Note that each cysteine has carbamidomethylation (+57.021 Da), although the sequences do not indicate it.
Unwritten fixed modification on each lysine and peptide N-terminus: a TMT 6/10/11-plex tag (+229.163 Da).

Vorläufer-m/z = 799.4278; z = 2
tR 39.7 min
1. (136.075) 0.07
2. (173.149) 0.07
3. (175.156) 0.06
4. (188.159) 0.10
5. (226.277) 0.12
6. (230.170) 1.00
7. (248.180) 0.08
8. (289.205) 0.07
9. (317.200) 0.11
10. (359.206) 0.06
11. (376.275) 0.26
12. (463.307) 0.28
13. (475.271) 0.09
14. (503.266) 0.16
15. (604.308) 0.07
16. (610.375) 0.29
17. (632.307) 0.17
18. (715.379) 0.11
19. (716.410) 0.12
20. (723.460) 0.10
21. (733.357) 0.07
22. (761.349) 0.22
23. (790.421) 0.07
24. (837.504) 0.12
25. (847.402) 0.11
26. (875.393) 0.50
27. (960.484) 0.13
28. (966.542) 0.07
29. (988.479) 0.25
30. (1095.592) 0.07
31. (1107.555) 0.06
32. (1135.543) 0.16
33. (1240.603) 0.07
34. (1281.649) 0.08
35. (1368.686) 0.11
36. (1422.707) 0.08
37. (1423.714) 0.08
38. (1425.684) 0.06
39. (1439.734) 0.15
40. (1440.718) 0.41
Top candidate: SGEEENIFSK
Posterior probability: 0.99
PTMs: only the fixed ones
Cleavages seen: 8 of 9
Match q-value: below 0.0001
Protein match: cGMP-inhibited 3',5'-cyclic phosphodiesterase 3B (PDE3B, Q13370)
Peak labels: y1 (376.275), y2 (463.307), y3 (610.375), y4 (723.460), y5 (837.504), y6 (966.542), y7 (1095.592), y9 (1281.649), b1 (317.200), b3 (503.266), b4 (632.307), b5 (761.349), b6 (875.393), b7 (988.479), b8 (1135.543), y8-NH3++ (604.308), a1 (289.205), a3 (475.271), a5 (733.357), a6 (847.402), a7 (960.484), a8 (1107.555), precursor-H2O++ (790.421), whole tag (230.170)

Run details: In terms of species, the sample is from Homo sapiens. Sample conditions: strain: SaOS-2; material: osteosarcoma cells; tmt mix: MST4 overexpression and empty vector control, three replicates each. Peptides were produced with trypsin as the protease. Tandem mass spectra were obtained on Orbitrap Fusion by means of HCD fragmentation.